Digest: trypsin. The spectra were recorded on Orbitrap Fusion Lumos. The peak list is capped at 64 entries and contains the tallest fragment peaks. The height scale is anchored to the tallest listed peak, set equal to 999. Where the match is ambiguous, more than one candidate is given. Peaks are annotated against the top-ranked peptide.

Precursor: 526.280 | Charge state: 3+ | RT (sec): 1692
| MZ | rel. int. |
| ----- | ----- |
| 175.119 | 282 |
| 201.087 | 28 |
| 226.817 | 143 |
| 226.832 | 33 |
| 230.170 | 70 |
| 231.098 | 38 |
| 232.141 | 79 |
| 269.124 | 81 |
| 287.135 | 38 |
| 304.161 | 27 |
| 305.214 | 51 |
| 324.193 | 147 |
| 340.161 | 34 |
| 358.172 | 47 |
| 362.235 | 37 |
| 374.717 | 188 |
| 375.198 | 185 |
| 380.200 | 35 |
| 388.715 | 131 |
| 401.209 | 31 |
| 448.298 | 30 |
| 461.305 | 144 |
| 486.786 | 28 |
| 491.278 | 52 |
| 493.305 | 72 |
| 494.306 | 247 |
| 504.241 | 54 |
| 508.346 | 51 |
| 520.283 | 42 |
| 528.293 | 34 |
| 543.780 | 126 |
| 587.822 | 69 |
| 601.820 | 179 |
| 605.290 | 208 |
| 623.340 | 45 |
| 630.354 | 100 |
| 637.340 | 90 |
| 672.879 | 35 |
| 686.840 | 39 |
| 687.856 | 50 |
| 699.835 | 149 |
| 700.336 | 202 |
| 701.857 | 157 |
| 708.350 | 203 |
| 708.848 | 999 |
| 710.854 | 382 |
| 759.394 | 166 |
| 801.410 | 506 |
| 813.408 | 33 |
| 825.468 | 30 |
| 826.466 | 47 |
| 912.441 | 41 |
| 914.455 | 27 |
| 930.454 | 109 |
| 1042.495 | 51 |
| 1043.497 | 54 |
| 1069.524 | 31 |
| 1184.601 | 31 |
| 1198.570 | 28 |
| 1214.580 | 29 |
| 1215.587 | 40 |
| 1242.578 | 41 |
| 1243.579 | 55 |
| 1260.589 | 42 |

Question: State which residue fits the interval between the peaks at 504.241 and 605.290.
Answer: The two peaks differ by 101.049; this matches threonine (T), residue mass 101.048.

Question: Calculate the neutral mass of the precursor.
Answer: 1575.818 Da [(m/z − 1.00728) × 3].

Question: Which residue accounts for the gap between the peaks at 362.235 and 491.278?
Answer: The distance between the peaks is 129.043, which fits the residue mass of glutamate (E), 129.043.

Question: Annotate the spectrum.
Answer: 175.119 y1, 201.087 internal-EA, 231.098 internal-TE, 287.135 y2-NH3, 304.161 y2, 305.214 tag ion, 324.193 b3++, 358.172 y3-NH3, 362.235 b1, 375.198 y3, 380.200 b4-NH3++, 388.715 b4++, 401.209 y7++, 491.278 b2, 504.241 y4, 528.293 b7-H2O++, 543.780 y9++, 601.820 b8++, 605.290 y5, 630.354 b3-NH3, 637.340 b9++, 701.857 b10++, 759.394 b4-NH3, 801.410 y7, 912.441 y8-H2O, 930.454 y8, 1069.524 y9-NH3, 1198.570 y10-NH3, 1215.587 y10

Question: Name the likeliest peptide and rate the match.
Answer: (+304.21)-GEREPVTEAER 99%